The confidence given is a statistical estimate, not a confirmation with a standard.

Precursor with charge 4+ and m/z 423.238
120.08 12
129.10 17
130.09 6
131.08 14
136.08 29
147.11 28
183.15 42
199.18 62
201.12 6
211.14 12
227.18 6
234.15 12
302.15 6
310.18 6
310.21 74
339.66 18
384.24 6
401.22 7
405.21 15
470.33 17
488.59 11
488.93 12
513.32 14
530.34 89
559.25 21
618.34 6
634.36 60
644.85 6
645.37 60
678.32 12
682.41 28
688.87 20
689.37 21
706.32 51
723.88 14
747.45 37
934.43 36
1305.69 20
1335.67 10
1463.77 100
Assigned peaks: y1 +K 147.11, y4 +QRV 530.34, y5 +D 645.37, y10 1305.69, y11²⁺ +A 688.87, y12 +S 1463.77, y12³⁺ 488.59, b2 +LI 227.18, y1-H2O 129.10, y1-NH3 130.09, y4-NH3 513.32, y12-NH3²⁺ 723.88, a2 199.18, int IS 201.12, int QRV 384.24, imm. F 120.08
Possible identities:
- LISAERDFIDQRVK (confidence 90%)
Theoretical neutral mass: 1688.9210 Da
Intensity explained: 46%
Organism: Trichoplusia ni
Order not fixed by the main ion series: E5-I9, Q11-V13

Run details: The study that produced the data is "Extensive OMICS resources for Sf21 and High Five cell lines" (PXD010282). Species listed for the study: Spodoptera frugiperda and Trichoplusia ni. Peptides were generated by digestion with trypsin. Fragment peaks have been charge-reduced to 1+ wherever their charge could be determined.